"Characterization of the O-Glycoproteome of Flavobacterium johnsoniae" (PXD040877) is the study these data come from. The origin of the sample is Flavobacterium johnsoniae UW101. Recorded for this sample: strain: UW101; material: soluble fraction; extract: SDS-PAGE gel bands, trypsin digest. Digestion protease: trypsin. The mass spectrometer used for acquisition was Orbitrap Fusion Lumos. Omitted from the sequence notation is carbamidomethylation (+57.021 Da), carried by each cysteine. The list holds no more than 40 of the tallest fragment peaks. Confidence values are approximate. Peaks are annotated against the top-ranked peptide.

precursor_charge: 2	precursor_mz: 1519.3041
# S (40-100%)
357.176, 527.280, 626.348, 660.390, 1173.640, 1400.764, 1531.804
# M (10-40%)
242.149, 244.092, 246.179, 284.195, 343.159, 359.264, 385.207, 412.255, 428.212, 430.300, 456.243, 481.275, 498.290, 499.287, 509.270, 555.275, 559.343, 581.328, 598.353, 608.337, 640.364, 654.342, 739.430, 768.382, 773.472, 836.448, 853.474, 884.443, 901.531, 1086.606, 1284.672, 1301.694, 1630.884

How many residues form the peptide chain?
28 amino acid residues.

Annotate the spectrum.
246.179  y2 +VK
359.264  y3 +I
430.300  y4 +A
559.343  y5 +E
660.390  y6 +T
773.472  y7 +I
901.531  y8 +Q
1086.606  y10 +GQ
1173.640  y11 +S
1301.694  y12 +Q
1400.764  y13 +V
1531.804  y14 +M
1630.884  y15 +V
284.195  b3 +VAL
412.255  b4 +Q
527.280  b5 +D
626.348  b6 +V
739.430  b7 +I
853.474  b8 +N
1284.672  y12-NH3
509.270  b5-H2O
608.337  b6-H2O
836.448  b8-NH3
499.287  a5
598.353  a6
242.149  int. LQ
244.092  int. QD
343.159  int. QDV
357.176  int. LQD
428.212  int. ALQD
456.243  int. LQDV
555.275  int. PLTNE
654.342  int. PLTNEV

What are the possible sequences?
VALQDVINPLTNEVMVQSGQQITEAIVK - very high